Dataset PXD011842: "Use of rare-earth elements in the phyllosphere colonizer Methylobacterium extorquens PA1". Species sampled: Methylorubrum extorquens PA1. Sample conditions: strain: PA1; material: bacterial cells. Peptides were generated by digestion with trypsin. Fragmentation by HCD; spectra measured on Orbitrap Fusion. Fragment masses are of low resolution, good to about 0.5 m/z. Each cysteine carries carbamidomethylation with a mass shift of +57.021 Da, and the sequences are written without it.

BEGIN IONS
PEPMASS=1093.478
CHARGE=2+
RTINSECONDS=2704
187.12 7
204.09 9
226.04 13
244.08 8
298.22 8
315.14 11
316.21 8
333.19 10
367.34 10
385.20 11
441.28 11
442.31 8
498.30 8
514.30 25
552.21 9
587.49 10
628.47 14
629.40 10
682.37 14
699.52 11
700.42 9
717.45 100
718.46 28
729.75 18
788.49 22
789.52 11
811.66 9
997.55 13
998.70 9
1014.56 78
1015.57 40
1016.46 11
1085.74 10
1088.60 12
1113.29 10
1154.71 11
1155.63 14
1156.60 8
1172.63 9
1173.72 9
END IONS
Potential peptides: {"ENGSAGASQVEAAPEAPASEENA": 0.90}
Intensity explained: 67% | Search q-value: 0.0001 | Source protein: Large ribosomal subunit protein uL3 (rplC, A9W4Q1) | Location: 224-246 | Organism: Methylorubrum extorquens | Neutral mass: 2184.941 Da | Residues whose order the peaks leave open: E1-N2, G3-A7, S8-A12, P14-E15, P17-E20, N22-A23
Annotated peaks:
* 204.09 = y2
* 333.19 = y3
* 717.45 = y7
* 788.49 = y8
* 1014.56 = y10
* 1085.74 = y11
* 244.08 = b2
* 587.49 = b7
* 1172.63 = b13
* 187.12 = y2-NH3
* 699.52 = y7-H2O
* 997.55 = y10-NH3
* 226.04 = b2-H2O
* 441.28 = b5-H2O
* 498.30 = b6-H2O
* 1154.71 = b13-H2O
* 1155.63 = b13-NH3
* 718.46 = y7 iso1
* 789.52 = y8 iso1
* 998.70 = y10-NH3 iso1
* 1015.57 = y10 iso1